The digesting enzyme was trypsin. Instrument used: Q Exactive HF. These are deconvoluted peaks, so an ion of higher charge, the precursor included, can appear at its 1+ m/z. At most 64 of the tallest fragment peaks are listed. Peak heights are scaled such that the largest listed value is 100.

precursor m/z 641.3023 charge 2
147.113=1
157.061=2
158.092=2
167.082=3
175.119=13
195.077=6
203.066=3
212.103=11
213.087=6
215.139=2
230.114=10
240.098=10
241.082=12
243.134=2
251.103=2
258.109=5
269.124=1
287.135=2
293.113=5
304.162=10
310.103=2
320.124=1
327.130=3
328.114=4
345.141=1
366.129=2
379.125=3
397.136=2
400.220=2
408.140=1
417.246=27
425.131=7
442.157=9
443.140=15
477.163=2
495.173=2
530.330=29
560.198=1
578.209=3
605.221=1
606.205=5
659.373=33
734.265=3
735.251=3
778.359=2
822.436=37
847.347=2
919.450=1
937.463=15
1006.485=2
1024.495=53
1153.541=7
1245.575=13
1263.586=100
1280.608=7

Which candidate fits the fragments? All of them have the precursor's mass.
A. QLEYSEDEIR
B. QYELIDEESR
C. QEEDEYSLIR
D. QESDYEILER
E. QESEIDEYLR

It's D: QESDYEILER. Counting the matched b and y ions gives 3 for A, 2 for B, 4 for C, 11 for D and 6 for E.

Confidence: 0.99
Interpreted peaks: 158.09 [y1-NH3+]; 175.12 [y1+]; 203.07 [internal-SD]; 215.14 [internal-EI-CO]; 230.11 [a2+]; 240.10 [b2-H2O+]; 241.08 [b2-NH3+]; 243.13 [internal-EI]; 258.11 [b2+]; 287.14 [y2-NH3+]; 293.11 [internal-YE]; 304.16 [y2+]; 327.13 [b3-H2O+]; 328.11 [b3-NH3+]; 345.14 [b3+]; 366.13 [internal-SDY]; 400.22 [y3-NH3+]; 408.14 [internal-DYE]; 417.25 [y3+]; 442.16 [b4-H2O+]; 443.14 [b4-NH3+]; 495.17 [internal-ESDY]; 530.33 [y4+]; 605.22 [b5-H2O+]; 606.21 [b5-NH3+]; 659.37 [y5+]; 734.27 [b6-H2O+]; 735.25 [b6-NH3+]; 822.44 [y6+]; 847.35 [b7-H2O+]; 919.45 [y7-H2O+]; 937.46 [y7+]; 1006.49 [y8-H2O+]; 1024.50 [y8+]; 1153.54 [y9+]